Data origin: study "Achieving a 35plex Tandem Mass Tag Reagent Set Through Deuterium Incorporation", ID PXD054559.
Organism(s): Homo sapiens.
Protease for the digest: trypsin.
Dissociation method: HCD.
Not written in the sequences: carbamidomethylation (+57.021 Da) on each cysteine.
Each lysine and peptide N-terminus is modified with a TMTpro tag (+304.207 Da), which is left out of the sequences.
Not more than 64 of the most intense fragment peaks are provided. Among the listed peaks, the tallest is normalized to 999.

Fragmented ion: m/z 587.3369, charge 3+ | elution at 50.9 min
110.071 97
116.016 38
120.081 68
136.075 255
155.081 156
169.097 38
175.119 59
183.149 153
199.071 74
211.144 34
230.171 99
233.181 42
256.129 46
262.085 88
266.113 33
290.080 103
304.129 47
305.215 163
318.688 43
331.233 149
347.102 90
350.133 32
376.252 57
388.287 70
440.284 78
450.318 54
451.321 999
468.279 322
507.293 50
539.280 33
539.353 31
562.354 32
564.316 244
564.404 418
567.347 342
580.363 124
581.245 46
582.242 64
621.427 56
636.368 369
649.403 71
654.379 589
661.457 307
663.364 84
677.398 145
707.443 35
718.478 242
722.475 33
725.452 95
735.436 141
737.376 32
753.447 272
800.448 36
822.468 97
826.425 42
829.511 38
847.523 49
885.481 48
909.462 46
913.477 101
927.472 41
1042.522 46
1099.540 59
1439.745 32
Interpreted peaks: 136.08 [imm Y], 155.08 [int. GP], 183.15 [int. PL-CO], 211.14 [int. PL], 262.09 [int. CE-CO], 290.08 [int. CE], 305.22 [tag ion], 331.23 [y3++], 347.10 [int. CEG], 440.28 [a1], 451.32 [y1], 468.28 [b1], 539.35 [a2], 564.40 [y2], 567.35 [b2], 636.37 [b3-H2O], 654.38 [b3], 661.46 [y3], 718.48 [y4], 725.45 [a4], 735.44 [b4-H2O], 753.45 [b4], 829.51 [y5-H2O], 847.52 [y5], 885.48 [a5], 913.48 [b5], 1042.52 [b6], 1099.54 [b7]
Shortlist: {"YVSVCEGPLK": "almost certain"}
Mods: only the fixed ones
Molecular formula: C67[13C]14H132N14[15N]4O22S
Share of listed intensity explained: 72%
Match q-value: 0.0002
Source protein: RAB7A-interacting MON1-CCZ1 complex subunit 1 (RIMOC1, A6NDU8)
Residues: 264-273
Species: Homo sapiens